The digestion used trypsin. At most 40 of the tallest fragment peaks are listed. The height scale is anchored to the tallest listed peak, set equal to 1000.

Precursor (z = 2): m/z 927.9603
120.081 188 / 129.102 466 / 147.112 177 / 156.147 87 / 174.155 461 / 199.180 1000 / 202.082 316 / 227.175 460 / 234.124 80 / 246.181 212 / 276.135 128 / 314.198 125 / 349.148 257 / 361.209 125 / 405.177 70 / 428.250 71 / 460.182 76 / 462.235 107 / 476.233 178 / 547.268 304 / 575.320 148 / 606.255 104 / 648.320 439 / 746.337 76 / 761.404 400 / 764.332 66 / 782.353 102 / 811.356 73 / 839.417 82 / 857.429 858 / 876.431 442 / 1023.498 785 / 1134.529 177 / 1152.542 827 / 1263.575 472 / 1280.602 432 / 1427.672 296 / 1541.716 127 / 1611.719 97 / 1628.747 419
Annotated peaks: 147.112 is y1 +K | 246.181 is y2 +V | 361.209 is y3 +D | 476.233 is y4 +D | 547.268 is y5 +A | 648.320 is y6 +T | 761.404 is y7 +L | 876.431 is y8 +D | 1023.498 is y9 +F | 1152.542 is y10 +E | 1280.602 is y11 +Q | 1427.672 is y12 +F | 1541.716 is y13 +N | 1628.747 is y14 +S | 227.175 is b2 +II | 428.250 is b4 +SN | 575.320 is b5 +F | 129.102 is y1-H2O | 1134.529 is y10-H2O | 1263.575 is y11-NH3 | 1611.719 is y14-NH3 | 199.180 is a2 | 202.082 is int(SN) | 276.135 is int(FQ) | 349.148 is int(SNF) | 405.177 is int(FQE) | 462.235 is int(ISNF) | 120.081 is imm F
ID: IISNFQEFDLTADDVK
Certainty: very strong, 99%
Modifications: none
Molecular formula: C83H127N19O29
Theoretical neutral mass: 1853.9047 Da
Error: +0.7 ppm
Explained intensity: 81%
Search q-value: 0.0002
Residues the ladder does not order: none